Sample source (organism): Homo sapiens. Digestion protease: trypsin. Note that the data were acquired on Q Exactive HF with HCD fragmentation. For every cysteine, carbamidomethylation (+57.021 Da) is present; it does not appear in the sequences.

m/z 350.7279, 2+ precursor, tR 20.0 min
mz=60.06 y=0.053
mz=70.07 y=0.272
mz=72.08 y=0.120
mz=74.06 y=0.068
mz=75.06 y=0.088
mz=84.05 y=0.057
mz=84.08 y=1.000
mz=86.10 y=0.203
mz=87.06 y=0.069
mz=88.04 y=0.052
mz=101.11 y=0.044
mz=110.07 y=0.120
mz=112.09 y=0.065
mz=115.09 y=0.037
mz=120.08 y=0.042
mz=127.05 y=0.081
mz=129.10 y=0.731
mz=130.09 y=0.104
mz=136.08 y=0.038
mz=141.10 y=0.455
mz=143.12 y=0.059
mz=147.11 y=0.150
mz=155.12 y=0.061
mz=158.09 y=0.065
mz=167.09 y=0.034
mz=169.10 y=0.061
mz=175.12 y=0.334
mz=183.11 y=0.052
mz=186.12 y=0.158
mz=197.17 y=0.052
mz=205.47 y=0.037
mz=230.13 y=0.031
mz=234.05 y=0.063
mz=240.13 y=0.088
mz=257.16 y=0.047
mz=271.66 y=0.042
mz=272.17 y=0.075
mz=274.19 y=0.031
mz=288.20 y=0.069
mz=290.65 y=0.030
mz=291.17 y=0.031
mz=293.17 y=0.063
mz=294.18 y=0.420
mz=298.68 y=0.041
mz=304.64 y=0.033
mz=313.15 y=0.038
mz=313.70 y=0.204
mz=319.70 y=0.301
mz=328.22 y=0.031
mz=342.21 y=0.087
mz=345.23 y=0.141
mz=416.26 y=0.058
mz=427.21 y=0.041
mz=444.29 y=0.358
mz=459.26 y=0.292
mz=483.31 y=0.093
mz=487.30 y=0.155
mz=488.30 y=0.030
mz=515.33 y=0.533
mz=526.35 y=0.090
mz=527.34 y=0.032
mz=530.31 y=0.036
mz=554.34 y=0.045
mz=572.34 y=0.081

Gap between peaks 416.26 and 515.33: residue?
A residue mass of 99.07, that of valine (V), matches the observed gap of 99.07.

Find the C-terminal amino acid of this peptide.
Arginine, symbol R.

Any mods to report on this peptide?
None.

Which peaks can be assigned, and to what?
84.08 -> imm K-NH3, 515.33 -> y5, 175.12 -> y1, 86.10 -> imm L/I, 186.12 -> b2, 345.23 -> y3, 72.08 -> imm V, 342.21 -> precursor-NH3^2+, 288.20 -> y2, 112.09 -> imm R-NH3, 158.09 -> y1-NH3, 169.10 -> b2-NH3, 416.26 -> y4, 101.11 -> a1

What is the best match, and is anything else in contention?
KGVAGLR
Probability correct: 99%

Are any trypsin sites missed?
1 skipped, after K1.